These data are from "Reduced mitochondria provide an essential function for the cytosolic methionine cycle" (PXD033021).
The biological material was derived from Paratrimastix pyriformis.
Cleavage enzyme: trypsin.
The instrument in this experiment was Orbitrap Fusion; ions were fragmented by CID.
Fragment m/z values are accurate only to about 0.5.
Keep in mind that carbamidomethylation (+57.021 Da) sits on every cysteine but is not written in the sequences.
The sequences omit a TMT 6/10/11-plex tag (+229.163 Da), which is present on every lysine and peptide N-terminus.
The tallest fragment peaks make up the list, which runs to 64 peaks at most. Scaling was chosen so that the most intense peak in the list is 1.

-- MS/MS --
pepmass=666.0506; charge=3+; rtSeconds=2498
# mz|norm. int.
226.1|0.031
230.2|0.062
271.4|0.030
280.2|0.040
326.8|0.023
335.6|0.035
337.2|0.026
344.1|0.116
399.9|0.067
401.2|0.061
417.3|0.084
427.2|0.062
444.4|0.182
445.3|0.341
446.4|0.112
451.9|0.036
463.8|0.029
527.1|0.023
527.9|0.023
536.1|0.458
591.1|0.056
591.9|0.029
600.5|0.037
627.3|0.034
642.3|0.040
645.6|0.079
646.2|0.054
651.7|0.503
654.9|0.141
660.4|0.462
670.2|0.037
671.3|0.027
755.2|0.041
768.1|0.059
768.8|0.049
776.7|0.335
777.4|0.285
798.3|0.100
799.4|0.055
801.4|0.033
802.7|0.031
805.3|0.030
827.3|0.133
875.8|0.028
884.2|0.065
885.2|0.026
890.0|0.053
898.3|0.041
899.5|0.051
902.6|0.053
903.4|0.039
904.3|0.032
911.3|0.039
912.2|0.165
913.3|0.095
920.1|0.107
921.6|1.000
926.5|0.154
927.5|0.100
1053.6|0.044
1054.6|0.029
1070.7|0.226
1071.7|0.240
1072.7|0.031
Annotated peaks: 444.4 = y4, 801.4 = y5 +K, 1070.7 = y8 +PAT, 536.1 = y8(2+), 776.7 = y12(2+), 827.3 = y13(2+) +T, 344.1 = b1 +N, 445.3 = b2 +T, 798.3 = b5 +PQQ, 926.5 = b6 +Q, 654.9 = y10-H2O(2+), 417.3 = a2, 660.4 = p-H2O(3+), 446.4 = b2 isotope, 799.4 = b5 isotope, 927.5 = b6 isotope
Sequence: NTPQQQPATKPATR - 99%
Modifications: only the fixed ones; Calculated mass: 1995.1267 Da; Explained intensity: 43%; Bond coverage: 6 of 13; Measured neutral mass: 1995.130 Da; Stretches of unproven order: P3-Q5, P7-T9, P11-R14